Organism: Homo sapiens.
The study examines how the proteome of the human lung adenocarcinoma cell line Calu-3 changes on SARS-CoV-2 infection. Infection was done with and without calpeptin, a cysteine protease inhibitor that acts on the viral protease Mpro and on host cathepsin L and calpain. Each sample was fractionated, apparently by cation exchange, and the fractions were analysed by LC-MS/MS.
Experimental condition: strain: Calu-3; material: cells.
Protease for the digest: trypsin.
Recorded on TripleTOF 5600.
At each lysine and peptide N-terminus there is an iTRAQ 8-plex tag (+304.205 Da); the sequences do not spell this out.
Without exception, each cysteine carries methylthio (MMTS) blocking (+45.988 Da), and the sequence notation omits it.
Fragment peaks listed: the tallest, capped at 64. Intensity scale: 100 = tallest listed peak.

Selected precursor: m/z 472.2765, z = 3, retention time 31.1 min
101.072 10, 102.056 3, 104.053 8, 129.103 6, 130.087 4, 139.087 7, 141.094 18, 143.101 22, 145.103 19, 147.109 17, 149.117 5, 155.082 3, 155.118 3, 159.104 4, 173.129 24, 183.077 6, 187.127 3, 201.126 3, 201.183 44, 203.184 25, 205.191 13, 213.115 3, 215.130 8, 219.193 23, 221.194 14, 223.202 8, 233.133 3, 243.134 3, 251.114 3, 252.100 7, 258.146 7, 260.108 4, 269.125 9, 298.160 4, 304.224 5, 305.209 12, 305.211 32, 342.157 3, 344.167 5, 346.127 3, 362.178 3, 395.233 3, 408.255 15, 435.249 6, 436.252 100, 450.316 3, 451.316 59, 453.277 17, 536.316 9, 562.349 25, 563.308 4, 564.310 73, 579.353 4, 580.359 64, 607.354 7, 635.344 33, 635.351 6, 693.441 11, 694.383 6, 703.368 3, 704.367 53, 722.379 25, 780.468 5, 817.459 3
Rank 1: MQASIEK (secure, 99%)
Formula: C47[13C]14H107N15[15N]2O18S
Theoretical neutral mass: 1413.8111 Da
Error: -2.4 ppm
Backbone bonds with an ion: 6 of 6
Organism: Homo sapiens
Residues the ladder does not order: none
Interpreted peaks:
  101.072 immonium Q
  102.056 immonium E
  104.053 immonium M
  243.134 internal IE
  305.211 whole tag
  408.255 a1
  436.252 b1
  451.316 y1
  536.316 a2
  562.349 y2-H2O
  564.310 b2
  580.359 y2
  607.354 a3
  635.351 b3
  693.441 y3
  694.383 a4
  704.367 b4-H2O
  722.379 b4
  780.468 y4
  817.459 b5-H2O